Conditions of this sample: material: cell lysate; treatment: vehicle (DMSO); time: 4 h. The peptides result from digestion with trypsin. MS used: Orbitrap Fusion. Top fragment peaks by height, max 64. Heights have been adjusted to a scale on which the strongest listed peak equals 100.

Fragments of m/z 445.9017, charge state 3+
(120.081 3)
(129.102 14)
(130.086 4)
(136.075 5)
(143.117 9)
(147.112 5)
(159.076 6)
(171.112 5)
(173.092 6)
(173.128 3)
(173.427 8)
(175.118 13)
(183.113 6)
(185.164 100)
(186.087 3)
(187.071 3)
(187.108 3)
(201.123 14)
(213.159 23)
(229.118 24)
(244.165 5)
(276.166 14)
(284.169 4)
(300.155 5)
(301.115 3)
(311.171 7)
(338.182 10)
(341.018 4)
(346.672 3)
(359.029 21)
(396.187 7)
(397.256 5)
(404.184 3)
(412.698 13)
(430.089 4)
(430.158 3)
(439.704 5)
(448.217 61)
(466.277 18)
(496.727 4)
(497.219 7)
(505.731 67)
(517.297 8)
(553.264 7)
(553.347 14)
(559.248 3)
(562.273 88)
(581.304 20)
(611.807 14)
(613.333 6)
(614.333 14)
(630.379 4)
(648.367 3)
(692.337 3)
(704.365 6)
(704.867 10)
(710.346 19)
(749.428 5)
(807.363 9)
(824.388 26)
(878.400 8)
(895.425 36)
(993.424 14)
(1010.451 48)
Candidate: LVIDANEDKYR (confidence 99%)
Chemical formula: C58H94N16O20
Theoretical neutral mass: 1334.6830 Da
Precursor mass error: +0.2 ppm
Share of listed intensity explained: 77%
From protein: Glutamate dehydrogenase (CLOSTASPAR_00321, C0CTM3)
Precursor neutral mass: 1334.683 Da
Assigned peaks: 136.075: immonium Y, 159.076: int(DA-CO), 175.118: y1, 185.164: a2, 186.087: int(AN), 187.071: int(DA), 201.123: int(ID-CO), 213.159: b2, 229.118: int(ID), 300.155: int(IDA), 301.115: int(DAN), 338.182: y2, 346.672: y5-H2O^2, 404.184: y6-NH3^2, 412.698: y6^2, 430.158: int(DANE), 439.704: y7-NH3^2, 448.217: y7^2, 466.277: y3, 496.727: y8-H2O^2, 497.219: y8-NH3^2, 505.731: y8^2, 553.264: y9-H2O^2, 562.273: y9^2, 581.304: y4, 611.807: y10^2, 692.337: y5-H2O, 710.346: y5, 807.363: y6-NH3, 824.388: y6, 878.400: y7-NH3, 895.425: y7, 993.424: y8-NH3, 1010.451: y8